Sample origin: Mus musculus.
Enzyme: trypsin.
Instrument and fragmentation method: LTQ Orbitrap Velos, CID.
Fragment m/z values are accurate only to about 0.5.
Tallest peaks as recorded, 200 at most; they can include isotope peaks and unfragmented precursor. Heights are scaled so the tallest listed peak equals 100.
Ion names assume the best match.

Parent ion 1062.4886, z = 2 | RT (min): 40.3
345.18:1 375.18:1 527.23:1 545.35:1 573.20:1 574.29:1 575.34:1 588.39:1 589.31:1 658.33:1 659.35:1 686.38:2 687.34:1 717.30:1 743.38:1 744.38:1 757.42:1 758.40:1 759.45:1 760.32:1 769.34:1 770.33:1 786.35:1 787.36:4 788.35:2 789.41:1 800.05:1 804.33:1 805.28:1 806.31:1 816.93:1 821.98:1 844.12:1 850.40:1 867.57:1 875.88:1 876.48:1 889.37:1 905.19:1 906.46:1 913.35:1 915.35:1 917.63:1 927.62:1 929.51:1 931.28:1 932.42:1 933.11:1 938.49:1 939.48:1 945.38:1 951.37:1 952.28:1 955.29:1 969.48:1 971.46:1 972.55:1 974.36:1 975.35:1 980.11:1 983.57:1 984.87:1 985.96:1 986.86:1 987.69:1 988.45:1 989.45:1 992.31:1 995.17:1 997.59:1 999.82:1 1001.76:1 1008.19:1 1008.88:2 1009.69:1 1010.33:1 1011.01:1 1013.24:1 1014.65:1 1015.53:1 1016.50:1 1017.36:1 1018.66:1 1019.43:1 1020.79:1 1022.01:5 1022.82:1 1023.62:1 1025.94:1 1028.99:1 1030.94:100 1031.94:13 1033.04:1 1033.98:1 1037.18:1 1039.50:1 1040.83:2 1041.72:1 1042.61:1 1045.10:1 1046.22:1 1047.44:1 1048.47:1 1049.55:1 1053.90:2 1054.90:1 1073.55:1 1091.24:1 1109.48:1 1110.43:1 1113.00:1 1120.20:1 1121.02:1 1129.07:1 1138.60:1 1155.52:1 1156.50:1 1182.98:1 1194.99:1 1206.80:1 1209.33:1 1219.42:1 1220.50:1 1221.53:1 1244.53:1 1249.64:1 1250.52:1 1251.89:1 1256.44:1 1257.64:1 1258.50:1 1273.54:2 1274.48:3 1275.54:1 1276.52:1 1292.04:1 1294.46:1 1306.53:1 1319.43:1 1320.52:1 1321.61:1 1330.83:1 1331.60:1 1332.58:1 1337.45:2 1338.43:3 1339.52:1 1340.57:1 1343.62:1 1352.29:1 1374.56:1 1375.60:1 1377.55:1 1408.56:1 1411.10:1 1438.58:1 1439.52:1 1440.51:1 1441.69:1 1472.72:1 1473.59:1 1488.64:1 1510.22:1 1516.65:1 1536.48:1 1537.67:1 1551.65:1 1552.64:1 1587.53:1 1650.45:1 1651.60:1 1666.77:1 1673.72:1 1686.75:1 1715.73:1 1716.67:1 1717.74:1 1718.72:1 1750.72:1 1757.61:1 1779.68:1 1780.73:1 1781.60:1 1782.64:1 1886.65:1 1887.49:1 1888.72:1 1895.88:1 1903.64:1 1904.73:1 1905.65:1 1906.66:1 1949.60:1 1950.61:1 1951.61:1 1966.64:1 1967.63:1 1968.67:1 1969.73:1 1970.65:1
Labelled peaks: 1337.45 y12
Proposed sequence: [TMT6plex]-DC[Nethylmaleimide]LTPMGM[Oxidation]TSENVAER (0.30); or [TMT6plex]-DC[Nethylmaleimide]LTPM[Oxidation]GMTSENVAER (0.30)
Neutral mass: 2122.963 Da